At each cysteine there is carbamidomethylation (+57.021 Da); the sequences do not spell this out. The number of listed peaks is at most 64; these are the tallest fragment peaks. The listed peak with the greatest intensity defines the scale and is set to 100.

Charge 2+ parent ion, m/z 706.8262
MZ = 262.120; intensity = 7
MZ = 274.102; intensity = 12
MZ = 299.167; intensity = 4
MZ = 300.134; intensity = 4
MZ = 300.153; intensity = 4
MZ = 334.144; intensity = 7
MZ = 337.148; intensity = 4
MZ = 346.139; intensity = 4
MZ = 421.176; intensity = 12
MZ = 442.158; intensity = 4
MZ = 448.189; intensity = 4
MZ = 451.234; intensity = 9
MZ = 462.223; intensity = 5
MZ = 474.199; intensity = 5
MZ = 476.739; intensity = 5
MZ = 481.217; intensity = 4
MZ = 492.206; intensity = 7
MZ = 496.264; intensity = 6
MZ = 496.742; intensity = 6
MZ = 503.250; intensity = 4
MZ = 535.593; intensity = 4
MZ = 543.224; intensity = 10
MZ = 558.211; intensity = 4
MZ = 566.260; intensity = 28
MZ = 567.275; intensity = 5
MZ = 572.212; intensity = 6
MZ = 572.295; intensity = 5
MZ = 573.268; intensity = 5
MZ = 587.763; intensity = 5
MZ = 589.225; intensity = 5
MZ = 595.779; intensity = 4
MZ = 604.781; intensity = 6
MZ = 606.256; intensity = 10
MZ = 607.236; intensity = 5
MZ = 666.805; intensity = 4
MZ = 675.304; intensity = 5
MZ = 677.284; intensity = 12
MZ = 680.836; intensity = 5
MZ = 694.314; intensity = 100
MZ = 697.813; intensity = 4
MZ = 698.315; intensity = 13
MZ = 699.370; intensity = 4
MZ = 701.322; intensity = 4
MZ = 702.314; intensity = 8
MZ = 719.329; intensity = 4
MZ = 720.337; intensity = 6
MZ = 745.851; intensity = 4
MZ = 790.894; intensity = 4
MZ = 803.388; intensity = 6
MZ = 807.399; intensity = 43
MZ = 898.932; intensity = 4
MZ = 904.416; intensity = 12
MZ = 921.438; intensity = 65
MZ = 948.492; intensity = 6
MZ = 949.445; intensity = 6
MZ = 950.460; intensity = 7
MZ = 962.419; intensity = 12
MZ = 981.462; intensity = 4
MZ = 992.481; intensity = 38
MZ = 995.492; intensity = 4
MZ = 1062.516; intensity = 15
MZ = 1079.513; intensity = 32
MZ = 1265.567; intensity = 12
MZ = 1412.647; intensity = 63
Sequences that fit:
* FGESANLQDFER (prob. 0.99)
Calculated mass: 1411.6368 Da | Precursor mass error: +0.7 ppm | Matched intensity: 74% | Protein: DUF3300 domain-containing protein (SAMN05444388_102334, A0A1M5J0N9) | Location: 46-57 | Neutral mass: 1411.638 Da | Peptide ends: one end was not made by the enzyme | Order taken from the database: F10-R12
Annotated peaks: 274.102 = internal-GES; 334.144 = b3; 421.176 = b4; 451.234 = y3; 474.199 = b5-H2O; 492.206 = b5; 496.742 = y8^2; 566.260 = y4; 589.225 = b6-NH3; 595.779 = y10-H2O^2; 604.781 = y10^2; 606.256 = b6; 677.284 = y5-NH3; 694.314 = y5; 697.813 = precursor-H2O^2; 698.315 = precursor-NH3^2; 701.322 = b7-H2O; 702.314 = b7-NH3; 719.329 = b7; 807.399 = y6; 904.416 = y7-NH3; 921.438 = y7; 962.419 = b9; 992.481 = y8; 1079.513 = y9; 1265.567 = y11; 1412.647 = precursor

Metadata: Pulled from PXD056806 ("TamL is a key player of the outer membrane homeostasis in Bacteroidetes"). Sample: Flavobacterium johnsoniae. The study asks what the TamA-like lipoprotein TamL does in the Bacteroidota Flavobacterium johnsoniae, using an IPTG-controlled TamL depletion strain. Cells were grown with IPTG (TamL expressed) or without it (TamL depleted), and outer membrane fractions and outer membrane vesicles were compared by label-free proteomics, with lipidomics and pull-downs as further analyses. Conditions of this sample: medium: CYE medium. The protease used was trypsin. The mass spectrometer used for acquisition was timsTOF Pro.